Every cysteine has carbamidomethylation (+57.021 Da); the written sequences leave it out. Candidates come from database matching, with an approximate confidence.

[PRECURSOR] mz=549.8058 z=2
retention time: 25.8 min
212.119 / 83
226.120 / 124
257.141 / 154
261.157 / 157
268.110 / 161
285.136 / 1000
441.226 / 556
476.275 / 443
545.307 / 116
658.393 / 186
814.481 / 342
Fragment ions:
* 257.14 = a2
* 261.16 = y2
* 285.14 = b2
* 441.23 = b3
* 476.28 = y8^2+
* 545.31 = y5
* 658.39 = y6
* 814.48 = y7
Best candidate: FHK[Formyl]IANVNK - probable, 90%
Modifications: formylation on K3; Elemental formula: C50H79N15O13; Calculated mass: 1097.5982 Da; Error: -1.0 ppm; Share of listed intensity explained: 89%; Cleavages seen: 5 of 8; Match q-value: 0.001; Precursor neutral mass: 1097.597 Da; Residues whose order the peaks leave open: A5-V7, N8-K9

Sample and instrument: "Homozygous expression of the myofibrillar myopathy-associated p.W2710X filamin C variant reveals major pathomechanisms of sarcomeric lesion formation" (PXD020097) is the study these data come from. The biological material was derived from Mus musculus. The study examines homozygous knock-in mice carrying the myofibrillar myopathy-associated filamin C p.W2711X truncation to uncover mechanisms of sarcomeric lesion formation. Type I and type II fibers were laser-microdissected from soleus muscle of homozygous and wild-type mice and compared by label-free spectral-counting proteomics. Conditions of this sample: material: soleus muscle fiber sarcoplasm, laser-microdissected; extract: tryptic digest. Cleavage enzyme: trypsin. The instrument in this experiment was Q Exactive.